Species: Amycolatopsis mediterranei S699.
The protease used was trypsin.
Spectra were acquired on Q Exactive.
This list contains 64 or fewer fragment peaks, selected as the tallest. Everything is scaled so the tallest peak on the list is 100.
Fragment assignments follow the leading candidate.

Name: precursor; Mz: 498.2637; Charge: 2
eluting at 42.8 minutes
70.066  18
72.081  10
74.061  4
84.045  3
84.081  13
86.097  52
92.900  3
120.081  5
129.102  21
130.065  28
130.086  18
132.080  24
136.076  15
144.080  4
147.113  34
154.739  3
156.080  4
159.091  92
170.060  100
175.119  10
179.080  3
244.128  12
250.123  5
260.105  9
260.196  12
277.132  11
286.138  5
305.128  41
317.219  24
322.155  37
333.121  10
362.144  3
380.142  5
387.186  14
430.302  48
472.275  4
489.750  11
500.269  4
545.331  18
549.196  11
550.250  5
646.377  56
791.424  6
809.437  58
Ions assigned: y1 = 147.11 | y2 = 260.20 | y3 = 317.22 | y4 = 430.30 | y5 = 545.33 | y6 = 646.38 | y7 = 809.44 | y1-H2O = 129.10 | y1-NH3 = 130.09 | y7-H2O = 791.42 | a2 = 322.16 | precursor-NH3²⁺ = 489.75 | internal DLG = 286.14 | internal TDLG = 387.19 | imm. T = 74.06 | imm. K-NH3 = 84.08 | imm. L/I = 86.10 | imm. Y = 136.08 | imm. W = 159.09
Candidate: WYTDLGIK
Posterior probability: 99%
Alternatives: n/a
Formula: C48H70N10O13
Intensity explained: 61%
Bond coverage: 7 of 7
Source protein: Glycine--tRNA ligase (glyQS, A0A9R0P2W5)
Protein positions: 238-245
Organism: Amycolatopsis mediterranei